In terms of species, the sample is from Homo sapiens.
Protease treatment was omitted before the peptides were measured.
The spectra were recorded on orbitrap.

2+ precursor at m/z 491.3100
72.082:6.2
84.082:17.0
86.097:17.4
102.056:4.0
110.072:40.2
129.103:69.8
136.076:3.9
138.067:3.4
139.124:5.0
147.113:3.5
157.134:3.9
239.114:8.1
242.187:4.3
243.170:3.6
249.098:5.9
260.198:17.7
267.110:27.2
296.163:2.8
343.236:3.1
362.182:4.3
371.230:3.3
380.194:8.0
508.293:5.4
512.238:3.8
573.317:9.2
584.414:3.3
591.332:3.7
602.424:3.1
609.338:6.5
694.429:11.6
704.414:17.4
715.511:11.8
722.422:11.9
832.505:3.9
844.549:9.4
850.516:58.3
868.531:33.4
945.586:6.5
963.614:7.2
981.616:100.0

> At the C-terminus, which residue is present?
L/I, leucine or isoleucine.

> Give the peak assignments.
{"260.20": "y2", "602.42": "y5", "715.51": "y6", "844.55": "y7", "267.11": "b2", "380.19": "b3", "508.29": "b4", "609.34": "b5", "722.42": "b6", "850.52": "b7", "242.19": "y2-H2O", "243.17": "y2-NH3", "584.41": "y5-H2O", "249.10": "b2-H2O", "362.18": "b3-H2O", "591.33": "b5-H2O", "704.41": "b6-H2O", "832.51": "b7-H2O", "239.11": "a2", "694.43": "a6", "981.62": "precursor", "343.24": "internal IKT", "371.23": "internal EIK", "84.08": "Imm-K-NH3", "86.10": "Imm-L/I", "102.06": "Imm-E", "110.07": "Imm-H"}

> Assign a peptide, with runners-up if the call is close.
HEIKTIKI
How sure: 99%

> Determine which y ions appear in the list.
y2, y5, y6 and y7.